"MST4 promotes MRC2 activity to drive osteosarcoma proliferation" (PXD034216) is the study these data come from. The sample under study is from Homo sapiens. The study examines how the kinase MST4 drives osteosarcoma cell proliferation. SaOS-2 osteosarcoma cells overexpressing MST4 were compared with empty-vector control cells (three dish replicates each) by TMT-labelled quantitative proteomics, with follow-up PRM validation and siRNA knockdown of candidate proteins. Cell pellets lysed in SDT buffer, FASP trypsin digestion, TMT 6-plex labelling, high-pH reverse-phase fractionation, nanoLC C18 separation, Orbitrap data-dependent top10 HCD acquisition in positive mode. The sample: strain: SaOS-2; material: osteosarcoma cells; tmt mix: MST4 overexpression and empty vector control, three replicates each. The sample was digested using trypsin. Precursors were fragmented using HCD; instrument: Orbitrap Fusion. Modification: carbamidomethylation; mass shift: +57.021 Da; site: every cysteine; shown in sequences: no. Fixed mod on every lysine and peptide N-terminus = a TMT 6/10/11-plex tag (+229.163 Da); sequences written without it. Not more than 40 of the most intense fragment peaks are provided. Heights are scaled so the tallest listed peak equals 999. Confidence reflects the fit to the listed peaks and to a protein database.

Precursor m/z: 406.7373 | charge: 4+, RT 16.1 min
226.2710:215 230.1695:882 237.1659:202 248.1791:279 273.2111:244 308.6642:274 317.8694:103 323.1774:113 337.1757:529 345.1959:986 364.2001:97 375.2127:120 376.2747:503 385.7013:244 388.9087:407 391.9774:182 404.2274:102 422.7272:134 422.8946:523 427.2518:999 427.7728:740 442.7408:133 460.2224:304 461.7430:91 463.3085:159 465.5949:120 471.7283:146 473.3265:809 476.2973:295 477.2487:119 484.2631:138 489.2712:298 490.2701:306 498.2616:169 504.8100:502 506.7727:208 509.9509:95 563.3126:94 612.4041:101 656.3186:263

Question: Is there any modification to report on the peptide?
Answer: No, none to report.

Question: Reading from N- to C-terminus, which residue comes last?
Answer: That is lysine (K).

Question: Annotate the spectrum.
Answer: 427.2518 [y9(3+)], 345.1959 [b1], 230.1695 [intact tag], 473.3265 [y2], 427.7728 [y5(2+)], 337.1757 [b4(2+)], 376.2747 [y1], 504.8100 [y7(2+)], 388.9087 [y8(3+)], 460.2224 [b2], 476.2973 [y6(2+)], 308.6642 [b3(2+)], 656.3186 [b4-NH3], 385.7013 [b5(2+)], 237.1659 [y2(2+)], 498.2616 [b7(2+)], 317.8694 [y6(3+)], 612.4041 [y3-NH3]

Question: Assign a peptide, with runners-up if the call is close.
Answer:
  DDRGPPQRPK | very high, 99%

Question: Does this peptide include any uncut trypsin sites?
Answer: 1, after R3.

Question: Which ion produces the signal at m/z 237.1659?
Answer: What appears at m/z 237.1659 is y2(2+), namely the last 2 residues (PK), charge 2+.